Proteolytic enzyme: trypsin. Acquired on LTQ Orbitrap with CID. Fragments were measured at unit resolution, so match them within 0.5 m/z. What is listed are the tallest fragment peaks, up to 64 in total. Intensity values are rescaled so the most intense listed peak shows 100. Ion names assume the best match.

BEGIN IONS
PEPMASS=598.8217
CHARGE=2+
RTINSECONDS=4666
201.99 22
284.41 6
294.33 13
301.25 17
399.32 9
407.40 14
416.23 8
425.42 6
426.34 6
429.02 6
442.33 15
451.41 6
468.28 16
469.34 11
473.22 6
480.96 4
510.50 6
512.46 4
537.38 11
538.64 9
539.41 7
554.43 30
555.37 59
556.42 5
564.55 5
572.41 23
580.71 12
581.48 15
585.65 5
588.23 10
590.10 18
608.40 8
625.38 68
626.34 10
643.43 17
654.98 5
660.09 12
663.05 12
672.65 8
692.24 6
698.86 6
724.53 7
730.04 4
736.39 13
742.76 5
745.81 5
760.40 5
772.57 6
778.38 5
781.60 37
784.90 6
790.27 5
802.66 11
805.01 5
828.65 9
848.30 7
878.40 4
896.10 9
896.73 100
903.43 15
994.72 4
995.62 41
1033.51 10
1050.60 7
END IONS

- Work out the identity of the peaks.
  294.33 [y2]; 407.40 [y3]; 554.43 [y4]; 625.38 [y5]; 724.53 [y6]; 781.60 [y7]; 896.73 [y8]; 995.62 [y9]; 301.25 [b3]; 416.23 [b4]; 473.22 [b5]; 572.41 [b6]; 643.43 [b7]; 903.43 [b9]; 1050.60 [b10]; 537.38 [y4-NH3]; 608.40 [y5-NH3]; 399.32 [b4-NH3]; 772.57 [b8-H2O]; 1033.51 [b10-NH3]; 555.37 [y10(2+) or b6-NH3]; 590.10 [prec-H2O(2+)]

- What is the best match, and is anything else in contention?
  SNVDGVAFLFK
ID confidence: 99%

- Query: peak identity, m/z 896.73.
  m/z 896.73 is assigned as y8, that is, the last 8 residues (DGVAFLFK), charge 1+.

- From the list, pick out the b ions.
  b3, b4, b5, b6, b7, b9 and b10.